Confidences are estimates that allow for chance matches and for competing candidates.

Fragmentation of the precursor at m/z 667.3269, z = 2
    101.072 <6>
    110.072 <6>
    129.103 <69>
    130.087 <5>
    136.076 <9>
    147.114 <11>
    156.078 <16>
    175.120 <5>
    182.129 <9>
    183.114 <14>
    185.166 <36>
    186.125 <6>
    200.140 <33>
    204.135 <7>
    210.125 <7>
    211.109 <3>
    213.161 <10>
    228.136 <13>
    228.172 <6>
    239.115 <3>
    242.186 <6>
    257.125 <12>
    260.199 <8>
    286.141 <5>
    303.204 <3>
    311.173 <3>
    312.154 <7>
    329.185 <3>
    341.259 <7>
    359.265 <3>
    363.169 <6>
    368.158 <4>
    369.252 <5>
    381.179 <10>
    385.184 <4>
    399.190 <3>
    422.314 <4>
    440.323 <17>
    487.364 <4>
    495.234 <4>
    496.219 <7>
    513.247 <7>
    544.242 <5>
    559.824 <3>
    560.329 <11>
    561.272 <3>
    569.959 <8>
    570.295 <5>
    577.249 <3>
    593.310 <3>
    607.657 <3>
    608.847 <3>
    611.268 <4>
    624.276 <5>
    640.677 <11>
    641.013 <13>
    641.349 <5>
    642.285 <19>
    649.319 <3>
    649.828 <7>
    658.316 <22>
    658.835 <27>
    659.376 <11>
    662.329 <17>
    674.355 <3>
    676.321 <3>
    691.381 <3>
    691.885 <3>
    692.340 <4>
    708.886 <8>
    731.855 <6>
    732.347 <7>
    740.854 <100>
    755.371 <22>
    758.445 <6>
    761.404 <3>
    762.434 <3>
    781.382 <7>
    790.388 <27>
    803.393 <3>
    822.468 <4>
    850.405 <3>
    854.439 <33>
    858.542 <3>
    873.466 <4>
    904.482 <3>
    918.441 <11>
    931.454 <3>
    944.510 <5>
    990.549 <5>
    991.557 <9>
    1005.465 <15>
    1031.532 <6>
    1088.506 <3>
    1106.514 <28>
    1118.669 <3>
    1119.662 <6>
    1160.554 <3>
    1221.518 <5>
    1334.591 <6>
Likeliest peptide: QVTSYLEQQTH (0.99)
Modified residues: none | Theoretical neutral mass: 1332.6310 Da | Source protein: Uncharacterized conserved protein YutE, UPF0331/DUF86 family (SAMN02745219_02780, A0A1M6K3J1) | Residues: 279-289 | Precursor neutral mass: 1332.639 Da | Residues whose order the peaks leave open: Q1-V2
Assigned peaks: 101.07 (a1) | 110.07 (immonium H) | 136.08 (immonium Y) | 156.08 (y1) | 200.14 (a2) | 210.13 (b2-H2O) | 211.11 (b2-NH3) | 228.14 (b2) | 239.12 (y2-H2O) | 257.13 (y2) | 311.17 (b3-H2O) | 312.15 (b3-NH3) | 329.19 (b3) | 368.16 (y3-NH3) | 385.18 (y3) | 399.19 (b4-NH3) | 495.23 (y4-H2O) | 496.22 (y4-NH3) | 513.25 (y4) | 561.27 (b5-H2O) | 624.28 (y5-H2O) | 642.29 (y5) | 658.32 (precursor-H2O++) | 674.36 (b6-H2O) | 755.37 (y6) | 803.39 (b7-H2O) | 918.44 (y7) | 931.45 (b8-H2O) | 1005.47 (y8) | 1088.51 (y9-H2O) | 1106.51 (y9) | 1160.55 (b10-H2O)

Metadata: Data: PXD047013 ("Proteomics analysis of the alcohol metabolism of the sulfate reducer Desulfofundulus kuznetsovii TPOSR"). Organism of origin: Desulfofundulus sp. TPOSR. Conditions of this sample: strain: TPOSR (DSM 110707); genome: GCF_011393055.1; material: cells; treatment: lactate (20 mM) as electron donor; time: mid-exponential phase. Digestion protease: trypsin. Fragmentation: HCD; instrument: Orbitrap Exploris 480.